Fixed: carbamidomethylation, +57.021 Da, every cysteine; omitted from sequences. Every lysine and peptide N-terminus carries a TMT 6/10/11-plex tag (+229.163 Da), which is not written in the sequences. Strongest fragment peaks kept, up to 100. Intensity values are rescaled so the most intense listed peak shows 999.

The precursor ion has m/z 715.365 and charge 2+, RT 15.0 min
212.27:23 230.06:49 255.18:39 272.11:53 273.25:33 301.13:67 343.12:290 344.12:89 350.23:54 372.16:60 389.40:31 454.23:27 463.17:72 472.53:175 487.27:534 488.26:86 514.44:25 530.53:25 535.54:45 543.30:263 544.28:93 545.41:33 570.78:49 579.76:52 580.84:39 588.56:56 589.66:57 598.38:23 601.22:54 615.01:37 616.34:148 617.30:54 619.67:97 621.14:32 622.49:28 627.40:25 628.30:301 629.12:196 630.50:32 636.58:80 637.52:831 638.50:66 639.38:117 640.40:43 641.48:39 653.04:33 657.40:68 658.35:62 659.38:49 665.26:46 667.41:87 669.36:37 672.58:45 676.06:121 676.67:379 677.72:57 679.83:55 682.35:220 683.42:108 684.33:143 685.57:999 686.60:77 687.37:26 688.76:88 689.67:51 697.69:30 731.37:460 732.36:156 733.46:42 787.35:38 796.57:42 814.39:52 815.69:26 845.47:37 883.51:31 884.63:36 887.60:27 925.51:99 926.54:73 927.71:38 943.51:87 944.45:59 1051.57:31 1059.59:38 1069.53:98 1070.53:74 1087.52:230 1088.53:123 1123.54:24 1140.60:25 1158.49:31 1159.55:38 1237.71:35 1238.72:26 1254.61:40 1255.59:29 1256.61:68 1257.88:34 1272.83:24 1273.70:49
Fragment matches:
343.12 y3
543.30 y5
814.39 y7
943.51 y8
472.53 y8++
301.13 b1
372.16 b2
487.27 b3
616.34 b4
731.37 b5
887.60 b6
1087.52 b8
1158.49 b9
628.30 b10++
255.18 y2-NH3
454.23 y4-H2O
682.35 y6-NH3
925.51 y8-H2O
598.38 b4-H2O
1069.53 b8-H2O
1140.60 b9-H2O
1237.71 b10-H2O
488.26 b3 M+1
544.28 y5 M+1
617.30 b4 M+1
683.42 y6-NH3 M+1
732.36 b5 M+1
944.45 y8 M+1
1088.53 b8 M+1
Plausible peptides:
- AADEDRAEAPR (99%)
Modified residues: only the fixed ones
Matched intensity: 41%
Backbone bonds with an ion: 9 of 10
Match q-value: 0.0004
Species: Pelagomonas calceolata
Neutral mass: 1428.715 Da
Order not fixed by the main ion series: A7-E8

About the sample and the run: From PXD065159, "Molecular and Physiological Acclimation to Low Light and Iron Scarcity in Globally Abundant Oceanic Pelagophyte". The sample comes from Pelagomonas calceolata. The sample: strain: CCMP1756; material: cells; medium: Aquil synthetic seawater; mixed conditions: iron replete, deplete and resupply at high and low light, day and night, plus pooled reference; fraction: 9. The enzyme used for digestion was trypsin. Spectra were recorded on LTQ Orbitrap Velos using CID fragmentation. Fragments were measured at unit resolution, so match them within 0.5 m/z.